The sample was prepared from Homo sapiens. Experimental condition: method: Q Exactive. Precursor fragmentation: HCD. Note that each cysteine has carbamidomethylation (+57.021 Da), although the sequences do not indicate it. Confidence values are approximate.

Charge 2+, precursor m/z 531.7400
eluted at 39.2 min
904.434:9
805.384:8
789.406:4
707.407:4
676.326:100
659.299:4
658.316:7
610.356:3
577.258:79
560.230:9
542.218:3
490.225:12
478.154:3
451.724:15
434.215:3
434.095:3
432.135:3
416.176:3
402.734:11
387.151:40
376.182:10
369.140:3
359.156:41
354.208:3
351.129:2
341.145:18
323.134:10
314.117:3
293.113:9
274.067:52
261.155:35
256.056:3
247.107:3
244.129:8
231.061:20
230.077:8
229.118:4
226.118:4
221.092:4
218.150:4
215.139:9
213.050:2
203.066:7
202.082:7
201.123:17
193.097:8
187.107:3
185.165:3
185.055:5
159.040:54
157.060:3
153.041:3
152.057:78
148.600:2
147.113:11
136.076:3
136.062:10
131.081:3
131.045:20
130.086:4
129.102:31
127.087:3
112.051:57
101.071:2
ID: (+43.01)-DDIVSNDNK - confident, 99%
Elemental formula: C41H67N13O20; Theoretical neutral mass: 1061.4625 Da; Matched intensity: 64%; Bonds covered: 8 of 8; Protein match: Neprilysin (MME, P08473); Order not fixed by the main ion series: none
Identified fragments:
904.434:9 y8
805.384:8 unassigned
789.406:4 y7
707.407:4 unassigned
676.326:100 y6
659.299:4 y6-NH3
658.316:7 y6-H2O
610.356:3 unassigned
577.258:79 y5
560.230:9 y5-NH3
542.218:3 unassigned
490.225:12 y4
478.154:3 unassigned
451.724:15 unassigned
434.215:3 unassigned
434.095:3 unassigned
432.135:3 unassigned
416.176:3 VSND internal
402.734:11 unassigned
387.151:40 b3
376.182:10 y3
369.140:3 b3-H2O
359.156:41 a3
354.208:3 unassigned
351.129:2 unassigned
341.145:18 unassigned
323.134:10 unassigned
314.117:3 unassigned
293.113:9 unassigned
274.067:52 b2
261.155:35 y2
256.056:3 b2-H2O
247.107:3 unassigned
244.129:8 y2-NH3
231.061:20 unassigned
230.077:8 ND internal
229.118:4 DI internal
226.118:4 unassigned
221.092:4 unassigned
218.150:4 unassigned
215.139:9 unassigned
213.050:2 unassigned
203.066:7 unassigned
202.082:7 SN internal
201.123:17 DI-CO internal
193.097:8 unassigned
187.107:3 VS internal
185.165:3 unassigned
185.055:5 unassigned
159.040:54 b1
157.060:3 unassigned
153.041:3 unassigned
152.057:78 unassigned
148.600:2 unassigned
147.113:11 y1
136.076:3 unassigned
136.062:10 unassigned
131.081:3 unassigned
131.045:20 a1
130.086:4 y1-NH3
129.102:31 y1-H2O
127.087:3 unassigned
112.051:57 unassigned
101.071:2 unassigned